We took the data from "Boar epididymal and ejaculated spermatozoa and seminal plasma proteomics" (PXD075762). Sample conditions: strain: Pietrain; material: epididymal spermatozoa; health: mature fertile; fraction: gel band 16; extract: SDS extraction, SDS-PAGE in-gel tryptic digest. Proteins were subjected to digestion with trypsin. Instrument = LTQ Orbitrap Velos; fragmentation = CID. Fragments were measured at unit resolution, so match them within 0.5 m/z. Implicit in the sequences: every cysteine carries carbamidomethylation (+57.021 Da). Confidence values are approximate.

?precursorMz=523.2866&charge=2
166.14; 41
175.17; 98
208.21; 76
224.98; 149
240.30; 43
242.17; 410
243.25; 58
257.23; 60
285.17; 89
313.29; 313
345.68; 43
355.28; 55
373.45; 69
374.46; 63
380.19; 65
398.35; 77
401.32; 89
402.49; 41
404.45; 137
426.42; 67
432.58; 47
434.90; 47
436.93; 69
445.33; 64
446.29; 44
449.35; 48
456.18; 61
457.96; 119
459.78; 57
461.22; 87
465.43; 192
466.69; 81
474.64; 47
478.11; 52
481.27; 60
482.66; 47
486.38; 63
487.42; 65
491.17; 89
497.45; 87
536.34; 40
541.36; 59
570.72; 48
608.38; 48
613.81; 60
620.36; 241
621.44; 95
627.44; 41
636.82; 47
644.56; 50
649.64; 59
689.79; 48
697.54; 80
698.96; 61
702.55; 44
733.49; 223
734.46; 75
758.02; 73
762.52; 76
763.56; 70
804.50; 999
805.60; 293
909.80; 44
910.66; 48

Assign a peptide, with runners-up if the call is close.
IQALDTGTAR
Conf.: 0.99

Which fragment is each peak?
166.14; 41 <none>
175.17; 98 <y1>
208.21; 76 <none>
224.98; 149 <none>
240.30; 43 <none>
242.17; 410 <b2>
243.25; 58 <none>
257.23; 60 <none>
285.17; 89 <a3>
313.29; 313 <b3>
345.68; 43 <none>
355.28; 55 <none>
373.45; 69 <none>
374.46; 63 <none>
380.19; 65 <none>
398.35; 77 <a4>
401.32; 89 <none>
402.49; 41 <none>
404.45; 137 <y4>
426.42; 67 <b4>
432.58; 47 <none>
434.90; 47 <none>
436.93; 69 <none>
445.33; 64 <none>
446.29; 44 <none>
449.35; 48 <none>
456.18; 61 <none>
457.96; 119 <y9-H2O^2>
459.78; 57 <none>
461.22; 87 <none>
465.43; 192 <none>
466.69; 81 <y9^2>
474.64; 47 <none>
478.11; 52 <none>
481.27; 60 <none>
482.66; 47 <none>
486.38; 63 <none>
487.42; 65 <y5-H2O>
491.17; 89 <none>
497.45; 87 <none>
536.34; 40 <none>
541.36; 59 <b5>
570.72; 48 <none>
608.38; 48 <none>
613.81; 60 <none>
620.36; 241 <y6>
621.44; 95 <y6 isotope>
627.44; 41 <none>
636.82; 47 <none>
644.56; 50 <none>
649.64; 59 <none>
689.79; 48 <none>
697.54; 80 <none>
698.96; 61 <none>
702.55; 44 <none>
733.49; 223 <y7>
734.46; 75 <y7 isotope>
758.02; 73 <none>
762.52; 76 <none>
763.56; 70 <none>
804.50; 999 <y8>
805.60; 293 <y8 isotope>
909.80; 44 <none>
910.66; 48 <none>